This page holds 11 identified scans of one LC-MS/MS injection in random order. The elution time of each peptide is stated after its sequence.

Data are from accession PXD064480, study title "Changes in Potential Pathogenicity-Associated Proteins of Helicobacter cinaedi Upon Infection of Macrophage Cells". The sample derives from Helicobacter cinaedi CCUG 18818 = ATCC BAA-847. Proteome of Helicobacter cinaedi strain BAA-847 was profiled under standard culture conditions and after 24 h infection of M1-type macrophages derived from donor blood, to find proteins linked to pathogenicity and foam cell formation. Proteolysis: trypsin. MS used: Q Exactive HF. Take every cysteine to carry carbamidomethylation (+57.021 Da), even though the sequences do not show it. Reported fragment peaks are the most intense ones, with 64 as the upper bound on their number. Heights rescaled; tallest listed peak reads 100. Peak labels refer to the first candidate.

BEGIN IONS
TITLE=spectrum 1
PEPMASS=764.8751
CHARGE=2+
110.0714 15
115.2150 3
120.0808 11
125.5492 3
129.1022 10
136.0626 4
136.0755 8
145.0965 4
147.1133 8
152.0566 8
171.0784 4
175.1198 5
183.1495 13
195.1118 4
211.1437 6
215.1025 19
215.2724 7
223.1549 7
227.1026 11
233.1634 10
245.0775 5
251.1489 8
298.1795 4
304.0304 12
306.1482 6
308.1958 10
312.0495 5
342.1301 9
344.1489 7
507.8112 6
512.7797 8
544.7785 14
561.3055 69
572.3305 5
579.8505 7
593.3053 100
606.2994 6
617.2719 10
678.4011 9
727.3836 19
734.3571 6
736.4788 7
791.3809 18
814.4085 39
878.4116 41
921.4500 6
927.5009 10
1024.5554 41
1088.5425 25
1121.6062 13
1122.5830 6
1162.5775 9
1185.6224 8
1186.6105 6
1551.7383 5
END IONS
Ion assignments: 593.3053 [y12++]; 561.3055 [y12-CH4SO++]; 878.4116 [y9]; 1024.5554 [y11-CH4SO]; 1088.5425 [y11]; 727.3836 [y8-CH4SO]; 215.1025 [b2]; 791.3809 [y8]; 544.7785 [y11++]; 1121.6062 [y12-CH4SO]; 308.1958 [int PPI]; 927.5009 [y10-CH4SO]; 342.1301 [int DEP]; 1185.6224 [y12]; 512.7797 [y11-CH4SO++]; 344.1489 [b3]; 734.3571 [y7]; 606.2994 [y5]; 175.1198 [y1]
First choice: VDEPPISGGAGQVM[Oxidation]R, 99%
Elution time: 54.5 minutes

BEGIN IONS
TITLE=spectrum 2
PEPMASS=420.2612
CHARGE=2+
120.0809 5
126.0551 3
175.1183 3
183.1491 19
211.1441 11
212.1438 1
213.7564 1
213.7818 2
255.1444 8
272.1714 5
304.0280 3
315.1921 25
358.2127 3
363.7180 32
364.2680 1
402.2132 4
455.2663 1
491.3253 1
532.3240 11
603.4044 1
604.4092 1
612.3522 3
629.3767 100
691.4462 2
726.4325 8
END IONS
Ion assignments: 629.3767 [y5]; 363.7180 [y6++]; 315.1921 [y5++]; 183.1491 [a2]; 532.3240 [y4]; 211.1441 [b2]; 255.1444 [y2-NH3]; 726.4325 [y6]; 120.0809 [immonium F]; 272.1714 [y2]; 402.2132 [y3-NH3]; 175.1183 [y1]; 358.2127 [int PLF]; 612.3522 [y5-NH3]; 455.2663 [int PPLF]
First choice: IPPLFPR, 99%
Elution time: 84.0 minutes

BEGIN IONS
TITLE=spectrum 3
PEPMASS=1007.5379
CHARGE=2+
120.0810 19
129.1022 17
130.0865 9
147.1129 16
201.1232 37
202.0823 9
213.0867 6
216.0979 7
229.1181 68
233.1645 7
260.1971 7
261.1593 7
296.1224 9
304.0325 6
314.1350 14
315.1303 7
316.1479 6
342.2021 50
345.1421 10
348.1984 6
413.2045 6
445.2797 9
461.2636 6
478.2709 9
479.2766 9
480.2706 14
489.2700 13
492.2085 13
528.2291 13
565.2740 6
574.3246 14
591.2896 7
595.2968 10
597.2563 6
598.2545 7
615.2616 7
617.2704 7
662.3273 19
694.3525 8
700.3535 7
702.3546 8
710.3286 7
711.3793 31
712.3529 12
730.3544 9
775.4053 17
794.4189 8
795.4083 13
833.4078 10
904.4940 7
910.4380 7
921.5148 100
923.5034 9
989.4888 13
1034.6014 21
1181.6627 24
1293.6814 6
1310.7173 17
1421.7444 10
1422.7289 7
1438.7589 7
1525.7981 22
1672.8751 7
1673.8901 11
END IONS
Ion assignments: 921.5148 [y8]; 229.1181 [b2]; 342.2021 [b3]; 201.1232 [a2]; 711.3793 [y6]; 1181.6627 [y10]; 1525.7981 [y13]; 1034.6014 [y9]; 120.0810 [immonium F]; 662.3273 [int PLHENA]; 1310.7173 [y11]; 129.1022 [y1-H2O]; 147.1129 [y1]; 574.3246 [y5]; 492.2085 [int FSQE]; 489.2700 [b4]; 1673.8901 [y14 13C]; 833.4078 [b7]; 1421.7444 [y12-NH3]; 345.1421 [int SQE]; 130.0865 [y1-NH3]; 445.2797 [y4]; 694.3525 [y6-NH3]; 1672.8751 [y14]; 315.1303 [int ENA]; 1422.7289 [b12-H2O]; 591.2896 [int PLHEN]; 261.1593 [int IF]; 1438.7589 [y12]; 904.4940 [y8-NH3]; 233.1645 [int IF-CO]; 216.0979 [int SQ]; 260.1971 [y2]; 461.2636 [y8++]; 1293.6814 [y11-NH3]
First choice: DLIFSQEFLPLHENALK, 99%
Elution time: 116.7 minutes

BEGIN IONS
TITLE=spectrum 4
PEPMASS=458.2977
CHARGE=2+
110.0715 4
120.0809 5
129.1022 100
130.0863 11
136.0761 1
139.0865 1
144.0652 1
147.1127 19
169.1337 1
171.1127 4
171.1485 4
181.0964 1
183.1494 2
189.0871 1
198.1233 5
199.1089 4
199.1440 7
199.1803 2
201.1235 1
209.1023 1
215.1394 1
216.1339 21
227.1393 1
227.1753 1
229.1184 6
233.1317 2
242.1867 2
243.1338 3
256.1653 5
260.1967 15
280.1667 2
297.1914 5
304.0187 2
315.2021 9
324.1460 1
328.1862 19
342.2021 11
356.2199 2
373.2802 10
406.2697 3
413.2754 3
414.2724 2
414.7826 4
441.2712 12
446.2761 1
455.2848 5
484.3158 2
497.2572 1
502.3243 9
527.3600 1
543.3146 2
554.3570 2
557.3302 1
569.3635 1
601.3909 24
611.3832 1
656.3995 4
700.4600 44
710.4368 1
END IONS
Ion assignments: 129.1022 [y1-H2O]; 700.4600 [y6]; 601.3909 [y5]; 216.1339 [b2]; 147.1127 [y1]; 328.1862 [int VVE]; 260.1967 [y2]; 441.2712 [int VVEL]; 342.2021 [int VEL]; 130.0863 [y1-NH3]; 373.2802 [y3]; 315.2021 [b3]; 502.3243 [y4]; 199.1440 [int VV]; 229.1184 [int VE]; 198.1233 [b2-H2O]; 297.1914 [b3-H2O]; 455.2848 [int VELL]; 656.3995 [b6]; 199.1089 [b2-NH3]; 171.1485 [int VV-CO]; 414.7826 [y7++]; 243.1338 [int EL]; 406.2697 [y7-NH3++]; 484.3158 [y4-H2O]; 543.3146 [b5]; 242.1867 [y2-H2O]; 414.2724 [b4]; 356.2199 [int ELL]; 199.1803 [int LL-CO]; 201.1235 [int VE-CO]; 227.1753 [int LL]; 215.1394 [int EL-CO]
First choice: SKVVELLK, 99%
Elution time: 47.2 minutes

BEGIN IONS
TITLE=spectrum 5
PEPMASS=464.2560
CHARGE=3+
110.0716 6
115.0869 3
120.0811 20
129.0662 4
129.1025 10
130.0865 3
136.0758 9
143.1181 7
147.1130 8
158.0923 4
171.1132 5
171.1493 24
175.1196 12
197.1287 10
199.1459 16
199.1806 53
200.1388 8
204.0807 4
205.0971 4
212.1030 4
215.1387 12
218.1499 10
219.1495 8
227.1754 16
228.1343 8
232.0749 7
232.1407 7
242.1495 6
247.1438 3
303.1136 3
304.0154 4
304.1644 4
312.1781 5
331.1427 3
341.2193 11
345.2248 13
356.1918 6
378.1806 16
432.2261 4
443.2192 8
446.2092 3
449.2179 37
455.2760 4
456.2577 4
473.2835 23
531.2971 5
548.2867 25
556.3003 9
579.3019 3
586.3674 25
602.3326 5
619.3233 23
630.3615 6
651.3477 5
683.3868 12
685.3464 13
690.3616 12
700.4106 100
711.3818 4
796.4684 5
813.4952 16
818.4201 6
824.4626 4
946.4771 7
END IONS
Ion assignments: 449.2179 [y4]; 548.2867 [y5]; 171.1493 [a2]; 619.3233 [y6]; 120.0811 [immonium F]; 378.1806 [y3]; 199.1459 [b2]; 690.3616 [y7]; 683.3868 [b8-H2O]; 129.1025 [y1-H2O]; 218.1499 [y2]; 147.1130 [y1]; 200.1388 [y2-H2O]; 946.4771 [y11]; 630.3615 [b7]; 818.4201 [y9]; 242.1495 [int AAV]; 304.1644 [int VFG]; 130.0865 [y1-NH3]; 331.1427 [int VAC]; 303.1136 [int ACA]
First choice: VVVFGAGAAAVACAK, 99%
Likely also present: LLNLQIGR, charge 2, m/z 463.79; its peaks: 175.1196 [y1]; 227.1754 [b2]; 232.1407 [y2]; 341.2193 [b3]; 345.2248 [y3]; 473.2835 [y4]; 586.3674 [y5]; 700.4106 [y6]; 813.4952 [y7]
Elution time: 82.0 minutes

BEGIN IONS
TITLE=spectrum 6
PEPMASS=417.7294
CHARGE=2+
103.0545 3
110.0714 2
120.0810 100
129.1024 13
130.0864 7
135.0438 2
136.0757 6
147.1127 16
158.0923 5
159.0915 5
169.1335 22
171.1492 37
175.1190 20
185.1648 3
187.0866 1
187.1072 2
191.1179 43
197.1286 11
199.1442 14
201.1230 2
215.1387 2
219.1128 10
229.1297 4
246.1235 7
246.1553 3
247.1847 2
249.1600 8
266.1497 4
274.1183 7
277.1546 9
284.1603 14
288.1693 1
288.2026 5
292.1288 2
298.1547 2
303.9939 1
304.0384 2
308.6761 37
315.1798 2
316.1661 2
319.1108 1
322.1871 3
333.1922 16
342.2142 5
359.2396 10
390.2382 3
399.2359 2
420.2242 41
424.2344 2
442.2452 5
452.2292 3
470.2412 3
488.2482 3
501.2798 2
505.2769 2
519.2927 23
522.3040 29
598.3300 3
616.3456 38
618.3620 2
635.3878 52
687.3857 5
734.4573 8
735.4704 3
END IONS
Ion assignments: 120.0810 [immonium F]; 191.1179 [a2]; 420.2242 [y3]; 616.3456 [y5]; 308.6761 [y5++]; 519.2927 [y4]; 169.1335 [int PV-CO]; 147.1127 [y1]; 333.1922 [y2]; 284.1603 [int PVS]; 129.1024 [y1-H2O]; 197.1286 [int PV]; 219.1128 [b2]; 274.1183 [int SW]; 246.1235 [int SW-CO]; 130.0864 [y1-NH3]; 687.3857 [y6]; 159.0915 [immonium W]; 266.1497 [int PVS-H2O]; 470.2412 [int PVSW]; 598.3300 [y5-H2O]; 316.1661 [b3]; 298.1547 [b3-H2O]; 501.2798 [y4-H2O]; 315.1798 [y2-H2O]; 187.1072 [int VS]; 288.1693 [a3]
First choice: FAPVSWK, 99%
Likely also present: VVIYLAR, charge 2, m/z 417.27; its peaks: 175.1190 [y1]; 199.1442 [b2]; 246.1553 [y2]; 359.2396 [y3]; 522.3040 [y4]; 635.3878 [y5]; 734.4573 [y6]
Elution time: 67.9 minutes

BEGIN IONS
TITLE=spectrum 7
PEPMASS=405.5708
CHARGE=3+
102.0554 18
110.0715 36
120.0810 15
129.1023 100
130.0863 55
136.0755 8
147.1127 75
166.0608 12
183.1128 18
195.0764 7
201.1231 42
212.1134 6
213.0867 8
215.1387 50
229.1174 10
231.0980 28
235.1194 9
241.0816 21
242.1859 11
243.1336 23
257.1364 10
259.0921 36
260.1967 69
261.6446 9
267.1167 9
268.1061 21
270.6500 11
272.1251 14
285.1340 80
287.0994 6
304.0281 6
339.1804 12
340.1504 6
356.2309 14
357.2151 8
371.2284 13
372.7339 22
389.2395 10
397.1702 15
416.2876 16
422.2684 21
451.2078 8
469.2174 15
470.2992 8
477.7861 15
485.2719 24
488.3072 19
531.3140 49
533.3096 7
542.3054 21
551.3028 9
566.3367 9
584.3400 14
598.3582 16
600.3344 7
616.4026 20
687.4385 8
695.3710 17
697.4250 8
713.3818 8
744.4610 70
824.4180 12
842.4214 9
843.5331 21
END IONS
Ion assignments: 129.1023 [y1-H2O]; 147.1127 [y1]; 744.4610 [y7]; 260.1967 [y2]; 130.0863 [y1-NH3]; 215.1387 [a2]; 243.1336 [b2]; 372.7339 [y7++]; 422.2684 [y8++]; 542.3054 [y10-H2O++]; 843.5331 [y8]; 616.4026 [y5]; 488.3072 [y4]; 102.0554 [immonium E]; 477.7861 [y9-H2O++]; 356.2309 [int VGAK]; 371.2284 [y3-H2O]; 242.1859 [y2-H2O]; 389.2395 [y3]; 357.2151 [int KVE]; 687.4385 [y6]; 470.2992 [y4-H2O]
First choice: LEEVGAKVEIK, 99%
Elution time: 49.7 minutes

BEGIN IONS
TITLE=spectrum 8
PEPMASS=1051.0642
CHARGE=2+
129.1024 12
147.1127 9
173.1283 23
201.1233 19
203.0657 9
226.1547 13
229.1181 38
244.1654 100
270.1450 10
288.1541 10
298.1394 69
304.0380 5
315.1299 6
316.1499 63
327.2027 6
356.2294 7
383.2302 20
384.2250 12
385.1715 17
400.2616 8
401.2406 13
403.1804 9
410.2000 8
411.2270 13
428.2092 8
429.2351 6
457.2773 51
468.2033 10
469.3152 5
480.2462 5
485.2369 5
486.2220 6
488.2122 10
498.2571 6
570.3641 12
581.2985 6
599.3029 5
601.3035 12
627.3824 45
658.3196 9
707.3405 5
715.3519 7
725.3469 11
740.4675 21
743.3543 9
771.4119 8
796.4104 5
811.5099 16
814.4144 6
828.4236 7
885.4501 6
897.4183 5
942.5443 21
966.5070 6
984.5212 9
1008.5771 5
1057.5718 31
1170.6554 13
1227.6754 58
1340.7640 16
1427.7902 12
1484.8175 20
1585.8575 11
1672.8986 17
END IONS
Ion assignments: 244.1654 [y2]; 298.1394 [b3-H2O]; 316.1499 [b3]; 1227.6754 [y13]; 457.2773 [y5]; 627.3824 [y7]; 229.1181 [b2]; 1057.5718 [y11]; 740.4675 [y8]; 942.5443 [y10]; 383.2302 [y4-NH3]; 1484.8175 [y16]; 201.1233 [a2]; 1672.8986 [y18]; 811.5099 [y9]; 1340.7640 [y14]; 411.2270 [b4-H2O]; 226.1547 [y2-H2O]; 401.2406 [a4]; 1170.6554 [y12]; 570.3641 [y6]; 129.1024 [y1-H2O]; 1427.7902 [y15]; 1585.8575 [y17]; 288.1541 [a3]; 403.1804 [int DSIS]; 147.1127 [y1]; 203.0657 [int DS]; 743.3543 [b8-H2O]; 429.2351 [b4]; 327.2027 [int IGGV]; 498.2571 [b5-H2O]; 599.3029 [b6-H2O]
First choice: IDSISTGSLGLDMALGIGGVPK, 99%
Elution time: 119.8 minutes

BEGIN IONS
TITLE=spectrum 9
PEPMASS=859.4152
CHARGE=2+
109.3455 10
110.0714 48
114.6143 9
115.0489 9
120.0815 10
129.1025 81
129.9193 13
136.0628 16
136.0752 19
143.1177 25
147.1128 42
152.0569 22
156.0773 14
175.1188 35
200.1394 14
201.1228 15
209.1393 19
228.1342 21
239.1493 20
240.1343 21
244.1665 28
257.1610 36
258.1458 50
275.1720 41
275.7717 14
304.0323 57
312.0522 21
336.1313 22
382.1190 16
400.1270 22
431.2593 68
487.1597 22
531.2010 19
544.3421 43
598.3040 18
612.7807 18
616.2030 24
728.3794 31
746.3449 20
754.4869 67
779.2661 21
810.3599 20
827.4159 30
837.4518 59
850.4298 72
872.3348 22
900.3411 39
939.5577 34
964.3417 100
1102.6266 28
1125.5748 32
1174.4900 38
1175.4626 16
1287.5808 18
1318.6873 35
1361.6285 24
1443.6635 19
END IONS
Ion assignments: 964.3417 [b9]; 129.1025 [y1-H2O]; 431.2593 [y4]; 754.4869 [y7]; 258.1458 [y2-NH3]; 110.0714 [immonium H]; 544.3421 [y5]; 147.1128 [y1]; 275.1720 [y2]; 900.3411 [b9-CH4SO]; 1174.4900 [b11]; 257.1610 [y2-H2O]; 1318.6873 [y13]; 939.5577 [y10]; 728.3794 [y14++]; 827.4159 [p-CH4SO++]; 1102.6266 [y11]; 616.2030 [b5]; 487.1597 [b4]; 400.1270 [b3]; 336.1313 [b3-CH4SO]; 228.1342 [int VQ]; 779.2661 [b6]; 531.2010 [b10++]; 1443.6635 [b14]; 136.0752 [immonium Y]; 1287.5808 [b12]; 382.1190 [b3-H2O]; 200.1394 [int VQ-CO]; 115.0489 [int GG]
First choice: M[Oxidation]DHSEYGGAPLLGVQK, 99%
Elution time: 65.4 minutes

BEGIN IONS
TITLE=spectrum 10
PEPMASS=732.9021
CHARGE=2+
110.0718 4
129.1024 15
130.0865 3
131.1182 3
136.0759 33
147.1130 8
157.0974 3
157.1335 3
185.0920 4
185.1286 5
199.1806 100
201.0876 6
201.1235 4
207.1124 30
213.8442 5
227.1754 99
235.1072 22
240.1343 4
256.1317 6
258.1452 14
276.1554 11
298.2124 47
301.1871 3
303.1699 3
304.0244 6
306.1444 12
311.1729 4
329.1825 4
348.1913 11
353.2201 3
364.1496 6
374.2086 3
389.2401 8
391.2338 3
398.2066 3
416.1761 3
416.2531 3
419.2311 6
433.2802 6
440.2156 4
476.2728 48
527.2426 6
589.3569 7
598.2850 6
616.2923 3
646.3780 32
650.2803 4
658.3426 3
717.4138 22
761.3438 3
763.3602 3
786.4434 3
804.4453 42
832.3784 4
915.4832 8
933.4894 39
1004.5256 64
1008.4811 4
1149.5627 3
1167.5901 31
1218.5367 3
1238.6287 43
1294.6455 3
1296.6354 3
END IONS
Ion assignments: 199.1806 [a2]; 227.1754 [b2]; 1004.5256 [y10]; 476.2728 [y4]; 298.2124 [b3]; 1238.6287 [y12]; 804.4453 [y8]; 933.4894 [y9]; 136.0759 [immonium Y]; 646.3780 [y6]; 1167.5901 [y11]; 207.1124 [int AY-CO]; 717.4138 [y7]; 235.1072 [int AY]; 129.1024 [y1-H2O]; 258.1452 [y2-H2O]; 306.1444 [int AYA]; 276.1554 [y2]; 348.1913 [int LAY]; 389.2401 [y3]; 147.1130 [y1]; 915.4832 [y9-H2O]; 589.3569 [y5]; 201.0876 [int AE]; 419.2311 [int LAYA]; 364.1496 [int YAE]; 185.1286 [int LA]; 201.1235 [int IS]; 329.1825 [int SAGI]; 130.0865 [y1-NH3]; 157.1335 [int LA-CO]; 786.4434 [y8-H2O]
First choice: LLAYAESAGISIEK, 99%
Elution time: 89.4 minutes

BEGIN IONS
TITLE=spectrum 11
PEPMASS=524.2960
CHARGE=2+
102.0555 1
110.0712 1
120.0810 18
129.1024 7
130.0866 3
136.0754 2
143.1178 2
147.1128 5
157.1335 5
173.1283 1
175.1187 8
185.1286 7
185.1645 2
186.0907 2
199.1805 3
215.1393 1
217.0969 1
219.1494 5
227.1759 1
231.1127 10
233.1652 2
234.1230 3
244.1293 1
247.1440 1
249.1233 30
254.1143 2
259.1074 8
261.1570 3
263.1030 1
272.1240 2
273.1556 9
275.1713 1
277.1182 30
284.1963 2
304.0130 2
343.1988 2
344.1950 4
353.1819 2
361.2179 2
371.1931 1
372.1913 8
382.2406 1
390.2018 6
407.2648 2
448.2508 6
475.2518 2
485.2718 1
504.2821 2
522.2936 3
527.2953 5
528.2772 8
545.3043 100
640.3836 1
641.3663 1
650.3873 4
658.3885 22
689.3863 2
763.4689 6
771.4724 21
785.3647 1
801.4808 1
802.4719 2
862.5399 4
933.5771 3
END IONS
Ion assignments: 545.3043 [y5]; 249.1233 [a2]; 277.1182 [b2]; 658.3885 [y6]; 771.4724 [y7]; 120.0810 [immonium F]; 273.1556 [y5++]; 528.2772 [y5-NH3]; 175.1187 [y1]; 259.1074 [b2-H2O]; 372.1913 [b3-H2O]; 448.2508 [y4]; 390.2018 [b3]; 527.2953 [y5-H2O]; 344.1950 [y3-NH3]; 199.1805 [int LL-CO]; 272.1240 [int PSS]; 254.1143 [int PSS-H2O]; 361.2179 [y3]; 641.3663 [y6-NH3]; 640.3836 [y6-H2O]; 485.2718 [b4-H2O]; 227.1759 [int LL]; 371.1931 [int PSSV]; 102.0555 [a1]
First choice: EFLLPSSVR, 99%
Likely also present: IAVLKDFLK, charge 2, m/z 523.83; its peaks: 147.1128 [y1]; 185.1286 [b2]; 284.1963 [b3]; 407.2648 [y3]; 522.2936 [y4]; 650.3873 [y5]; 763.4689 [y6]; 862.5399 [y7]; 933.5771 [y8]
Elution time: 87.9 minutes